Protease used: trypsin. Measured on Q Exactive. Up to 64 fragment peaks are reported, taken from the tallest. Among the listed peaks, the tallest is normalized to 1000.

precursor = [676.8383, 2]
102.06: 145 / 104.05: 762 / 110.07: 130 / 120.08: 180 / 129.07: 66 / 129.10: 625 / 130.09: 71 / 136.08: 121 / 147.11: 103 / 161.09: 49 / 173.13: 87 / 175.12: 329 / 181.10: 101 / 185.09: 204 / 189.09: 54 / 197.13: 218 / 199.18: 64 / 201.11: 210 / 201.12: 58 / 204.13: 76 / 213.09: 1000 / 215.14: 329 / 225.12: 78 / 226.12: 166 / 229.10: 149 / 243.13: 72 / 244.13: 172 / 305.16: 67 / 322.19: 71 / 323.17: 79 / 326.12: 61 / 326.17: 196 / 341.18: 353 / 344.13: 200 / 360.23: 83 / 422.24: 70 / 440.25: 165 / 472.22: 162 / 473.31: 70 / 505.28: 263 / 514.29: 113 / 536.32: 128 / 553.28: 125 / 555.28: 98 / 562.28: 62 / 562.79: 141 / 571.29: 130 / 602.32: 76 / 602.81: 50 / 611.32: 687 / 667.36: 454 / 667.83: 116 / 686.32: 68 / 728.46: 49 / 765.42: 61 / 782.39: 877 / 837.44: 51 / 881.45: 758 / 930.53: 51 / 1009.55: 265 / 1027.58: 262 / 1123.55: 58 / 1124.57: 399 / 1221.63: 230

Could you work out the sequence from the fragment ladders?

The precursor appears at m/z 676.8383 with charge 2+; its neutral mass is 1351.662 Da.

y ladder as read from the C-terminus, with water plus a proton (19.018) as the base:
y1 175.12: +156.10 = R
y2 322.19: +147.07 = F
y4 536.32: +214.13 = possibly L/I + T (order not shown)
y5 667.36: +131.04 = M
y6 782.39: +115.03 = D
y7 881.45: +99.06 = V
y8 1009.55: +128.10 = K
y9 1124.57: +115.02 = D
y10 1221.63: +97.06 = P
The whole peptide (MH+) lies 131.04 above the last y ion, matching M

Reading the b ions from the N-terminus, with a proton (1.007) as the start:
b2 229.10: +228.09 = possibly D + L/I, or E + V, or M + P, or N + N (order not shown)
b3 344.13: +115.03 = D
b4 472.22: +128.09 = K
b5 571.29: +99.07 = V
b6 686.32: +115.03 = D

Sequence with mass gaps: MPDKVDM<gap 214.13>FR.

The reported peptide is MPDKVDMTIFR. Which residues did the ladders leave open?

- TI: calculated 214.132, observed 214.13
The peptide's calculated mass is 1351.663 Da.

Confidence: secure
Assignments: 175.12 = y1 | 322.19 = y2 | 536.32 = y4 | 667.36 = y5 | 782.39 = y6 | 881.45 = y7 | 1009.55 = y8 | 505.28 = y8^2+ | 1124.57 = y9 | 562.79 = y9^2+ | 1221.63 = y10 | 611.32 = y10^2+ | 229.10 = b2 | 344.13 = b3 | 472.22 = b4 | 571.29 = b5 | 686.32 = b6 | 305.16 = y2-NH3 | 602.32 = y10-H2O^2+ | 602.81 = y10-NH3^2+ | 326.12 = b3-H2O | 553.28 = b5-H2O | 201.11 = a2 | 667.83 = precursor-H2O^2+ | 185.09 = internal PD-CO | 197.13 = internal TI-H2O | 213.09 = internal PD | 215.14 = internal TI | 244.13 = internal DK | 341.18 = internal PDK | 440.25 = internal PDKV | 555.28 = internal PDKVD | 104.05 = M immonium | 120.08 = F immonium